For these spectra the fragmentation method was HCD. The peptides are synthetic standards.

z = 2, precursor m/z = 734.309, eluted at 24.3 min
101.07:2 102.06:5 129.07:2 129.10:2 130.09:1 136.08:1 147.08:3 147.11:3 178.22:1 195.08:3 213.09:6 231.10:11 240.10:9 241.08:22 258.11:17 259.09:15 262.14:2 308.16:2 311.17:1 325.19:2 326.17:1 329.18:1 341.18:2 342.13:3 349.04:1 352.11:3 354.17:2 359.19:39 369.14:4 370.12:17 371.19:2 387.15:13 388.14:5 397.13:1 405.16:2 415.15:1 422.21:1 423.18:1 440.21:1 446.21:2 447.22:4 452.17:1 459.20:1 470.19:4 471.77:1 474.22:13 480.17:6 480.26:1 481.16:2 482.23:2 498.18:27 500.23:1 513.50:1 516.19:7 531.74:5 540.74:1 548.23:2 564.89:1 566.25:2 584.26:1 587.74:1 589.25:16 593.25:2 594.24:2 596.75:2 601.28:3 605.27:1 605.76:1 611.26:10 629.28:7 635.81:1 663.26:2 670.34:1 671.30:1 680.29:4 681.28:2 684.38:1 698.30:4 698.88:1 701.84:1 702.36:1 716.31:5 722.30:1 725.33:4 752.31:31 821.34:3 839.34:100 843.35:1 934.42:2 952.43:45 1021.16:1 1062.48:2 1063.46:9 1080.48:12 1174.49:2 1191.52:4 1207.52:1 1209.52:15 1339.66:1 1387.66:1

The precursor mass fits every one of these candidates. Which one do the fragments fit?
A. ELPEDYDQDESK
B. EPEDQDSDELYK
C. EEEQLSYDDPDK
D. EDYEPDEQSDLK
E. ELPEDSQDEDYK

Best fit: C

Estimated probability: 0.99
Annotated peaks: [(101.07, "imm. Q"), (102.06, "a1"), (129.10, "y1-H2O"), (130.09, "y1-NH3"), (136.08, "imm. Y"), (147.11, "y1"), (213.09, "internal DP"), (231.10, "a2"), (240.10, "internal EQ-H2O"), (241.08, "b2-H2O"), (258.11, "internal EQ"), (259.09, "b2"), (262.14, "y2"), (311.17, "internal QLS-H2O"), (329.18, "internal QLS"), (341.18, "y3-H2O"), (359.19, "y3"), (369.14, "internal EEQ-H2O"), (370.12, "b3-H2O"), (371.19, "internal EQL"), (387.15, "internal EEQ"), (388.14, "b3"), (474.22, "y4"), (498.18, "b4-H2O"), (516.19, "b4"), (531.74, "y9-H2O^2"), (540.74, "y9^2"), (589.25, "y5"), (596.75, "y10-NH3^2"), (601.28, "a5"), (605.27, "y10^2"), (611.26, "b5-H2O"), (629.28, "b5"), (698.30, "b6-H2O"), (716.31, "b6"), (752.31, "y6"), (821.34, "y7-H2O"), (839.34, "y7"), (934.42, "y8-H2O"), (952.43, "y8"), (1062.48, "y9-H2O"), (1063.46, "y9-NH3"), (1080.48, "y9"), (1191.52, "y10-H2O"), (1209.52, "y10")]